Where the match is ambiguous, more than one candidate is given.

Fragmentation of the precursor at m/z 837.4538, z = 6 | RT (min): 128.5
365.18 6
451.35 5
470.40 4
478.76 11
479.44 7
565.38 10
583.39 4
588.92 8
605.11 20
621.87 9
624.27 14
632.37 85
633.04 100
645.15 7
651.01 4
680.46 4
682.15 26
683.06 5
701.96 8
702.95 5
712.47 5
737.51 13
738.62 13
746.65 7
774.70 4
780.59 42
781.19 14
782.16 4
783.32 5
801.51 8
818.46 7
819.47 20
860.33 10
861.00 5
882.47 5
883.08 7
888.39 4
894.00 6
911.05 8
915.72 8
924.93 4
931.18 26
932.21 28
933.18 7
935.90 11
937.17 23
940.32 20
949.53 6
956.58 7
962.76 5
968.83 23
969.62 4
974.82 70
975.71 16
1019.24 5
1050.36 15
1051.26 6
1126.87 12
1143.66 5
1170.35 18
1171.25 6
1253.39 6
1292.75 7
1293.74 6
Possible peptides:
#1 [TMTpro]-SQQQK[TMTpro]PEEEAVSSSQSPAATEIPGPLGSDLVPPLPFFNK[TMTpro] [confident, 99%]
PTMs: a TMTpro tag on the N-terminus, a TMTpro tag on K5 and a TMTpro tag on K39
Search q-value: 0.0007
Source protein: Reticulon-1 (Rtn1, Q64548)
Position in protein: 549-587
Species: Rattus norvegicus
Order not shown by the fragments: S1-K5, P6-A10, S14-Q15, A18-I22, P23-L30, P32-L34, P35-F36
Peak labels:
y8²⁺	632.37
b11²⁺	932.21
y9²⁺	682.15
b5²⁺	605.11
b16²⁺	1170.35
y17²⁺	1050.36
b15²⁺	1126.87
y5²⁺	478.76
y2	565.38
y22²⁺	1292.75
y5	956.58
y3	712.47
b10²⁺	882.47
y1	451.35
b13²⁺	1019.24

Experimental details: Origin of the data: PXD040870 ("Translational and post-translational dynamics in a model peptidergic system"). The sample was obtained from Rattus norvegicus. Recorded for this sample: strain: Sprague Dawley; material: supraoptic nucleus (neuronal cell bodies); group: treatments mixed within TMT plex: control and 48 h water deprivation; fraction: 12. Digest: trypsin. Note that the data were acquired on Orbitrap Fusion Lumos with CID fragmentation. MS2 resolution: low (0.5 m/z tolerance).